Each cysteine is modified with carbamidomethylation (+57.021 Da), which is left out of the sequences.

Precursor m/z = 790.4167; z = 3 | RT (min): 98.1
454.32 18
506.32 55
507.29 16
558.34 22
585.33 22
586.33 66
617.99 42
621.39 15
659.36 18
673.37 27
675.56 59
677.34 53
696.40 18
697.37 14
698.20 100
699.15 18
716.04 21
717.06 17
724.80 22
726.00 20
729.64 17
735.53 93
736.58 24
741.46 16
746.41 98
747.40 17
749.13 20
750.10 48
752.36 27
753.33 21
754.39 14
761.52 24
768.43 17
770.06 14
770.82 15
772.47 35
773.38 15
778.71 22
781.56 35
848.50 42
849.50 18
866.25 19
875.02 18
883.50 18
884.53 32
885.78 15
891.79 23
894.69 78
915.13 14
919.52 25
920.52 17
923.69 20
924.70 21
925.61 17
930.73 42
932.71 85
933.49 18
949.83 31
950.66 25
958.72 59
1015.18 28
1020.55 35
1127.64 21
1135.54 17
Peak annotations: b4 (454.32), y4 (506.32), y4 isotope (507.29), b12++ (617.99), y5 (621.39), b13++ (675.56), y19+++ (677.34), y6 or b21+++ (735.53), b15++ (761.52), y7 (848.50), y7 isotope (849.50), y16++ or b17-H2O++ (866.25), b17++ (875.02), y17++ (894.69), y8 (919.52), y8 isotope (920.52), b18++ (932.71), y18++ (958.72), y19++ (1015.18), y9 (1020.55), y10 (1135.54)
Match: [Gln->pyro-Glu]-QTKIQGPRGLGDDTALNDARLF - 0.90
Mods: cyclisation to pyroglutamate on the N-terminus
Calculated monoisotopic mass: 2368.2135 Da
Share of listed intensity explained: 42%
Bonds covered: 9 of 21
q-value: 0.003
Species: Homo sapiens
Measured neutral mass: 2368.228 Da

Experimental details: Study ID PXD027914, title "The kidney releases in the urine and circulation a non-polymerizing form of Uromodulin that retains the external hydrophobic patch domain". Material from Homo sapiens was analysed. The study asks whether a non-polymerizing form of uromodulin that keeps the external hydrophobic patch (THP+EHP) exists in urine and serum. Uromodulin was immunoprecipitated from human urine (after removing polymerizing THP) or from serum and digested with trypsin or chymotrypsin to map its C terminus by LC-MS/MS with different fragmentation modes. Recorded for this sample: method: Orbitrap Fusion Lumos, chymotrypsin digest, CID. The proteins were cleaved with chymotrypsin. Method used for fragmentation: CID. Fragment tolerance: 0.5 m/z.